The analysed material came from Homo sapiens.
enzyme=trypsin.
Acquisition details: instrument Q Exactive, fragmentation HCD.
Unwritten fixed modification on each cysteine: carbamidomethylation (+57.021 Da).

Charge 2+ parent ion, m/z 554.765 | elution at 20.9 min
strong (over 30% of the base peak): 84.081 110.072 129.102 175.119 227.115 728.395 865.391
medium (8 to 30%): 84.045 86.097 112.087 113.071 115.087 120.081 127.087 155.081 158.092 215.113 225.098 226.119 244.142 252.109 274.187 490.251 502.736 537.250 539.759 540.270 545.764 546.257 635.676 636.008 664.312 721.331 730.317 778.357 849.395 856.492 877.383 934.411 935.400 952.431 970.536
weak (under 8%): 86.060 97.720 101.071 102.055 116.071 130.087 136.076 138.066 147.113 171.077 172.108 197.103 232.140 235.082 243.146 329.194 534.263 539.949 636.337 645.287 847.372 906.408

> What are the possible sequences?
SRSGGGGGGGFGR
Chance of being right: 0.99

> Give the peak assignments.
y11 865.391
y1 175.119
b2-17 227.115
precursor-18^2 545.764
y10 778.357
precursor-17^2 546.257
y1-17 158.092
b10 730.317
immonium F 120.081
b11 877.383
y2-17 215.113
b12 934.411
immonium R-17 112.087
y12-17^2 502.736
a11 849.395
b2 244.142
y8 664.312
y9 721.331
y11-18 847.372
y2 232.140

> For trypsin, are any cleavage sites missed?
No cut occurred after R2, so the count is 1.

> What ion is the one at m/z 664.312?
At m/z 664.312 the ion is y8, which denotes the last 8 residues (GGGGGFGR), charge 1+.

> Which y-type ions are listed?
y1, y2, y8, y9, y10 and y11.